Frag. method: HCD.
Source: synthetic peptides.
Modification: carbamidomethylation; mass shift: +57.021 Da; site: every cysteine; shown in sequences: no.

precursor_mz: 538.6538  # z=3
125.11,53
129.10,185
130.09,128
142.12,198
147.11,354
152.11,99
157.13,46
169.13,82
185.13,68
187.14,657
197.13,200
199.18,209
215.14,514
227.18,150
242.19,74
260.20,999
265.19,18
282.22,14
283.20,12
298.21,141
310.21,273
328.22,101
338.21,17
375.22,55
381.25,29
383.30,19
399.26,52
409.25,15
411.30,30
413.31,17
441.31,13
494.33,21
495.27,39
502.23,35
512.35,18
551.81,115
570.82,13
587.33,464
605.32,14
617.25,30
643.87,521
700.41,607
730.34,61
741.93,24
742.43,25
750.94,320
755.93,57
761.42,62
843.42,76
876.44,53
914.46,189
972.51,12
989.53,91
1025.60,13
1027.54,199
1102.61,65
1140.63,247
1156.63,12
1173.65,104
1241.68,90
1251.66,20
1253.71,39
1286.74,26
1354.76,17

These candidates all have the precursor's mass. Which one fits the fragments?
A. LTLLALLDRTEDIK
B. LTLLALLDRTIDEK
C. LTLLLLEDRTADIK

A, i.e. LTLLALLDRTEDIK.

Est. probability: 99%
Peak annotations: 129.10 is y1-18 | 130.09 is y1-17 | 147.11 is y1 | 157.13 is internal LA-28 | 185.13 is internal LA | 187.14 is a2 | 197.13 is b2-18 | 199.18 is internal LL-28 | 215.14 is b2 | 227.18 is internal LL | 242.19 is y2-18 | 260.20 is y2 | 298.21 is internal LLA | 310.21 is b3-18 | 328.22 is b3 | 375.22 is y3 | 399.26 is internal TLLA | 411.30 is internal LLAL | 413.31 is a4 | 441.31 is b4 | 494.33 is b5-18 | 495.27 is y8(2+) | 502.23 is internal DRTE | 512.35 is b5 | 551.81 is y9(2+) | 587.33 is y10(2+) | 605.32 is y5 | 643.87 is y11(2+) | 700.41 is y12(2+) | 741.93 is y13-18(2+) | 742.43 is y13-18(2+) 13C | 750.94 is y13(2+) | 761.42 is y6 | 876.44 is y7 | 972.51 is y8-17 | 989.53 is y8 | 1102.61 is y9 | 1156.63 is y10-17 | 1173.65 is y10 | 1286.74 is y11 | 1354.76 is b12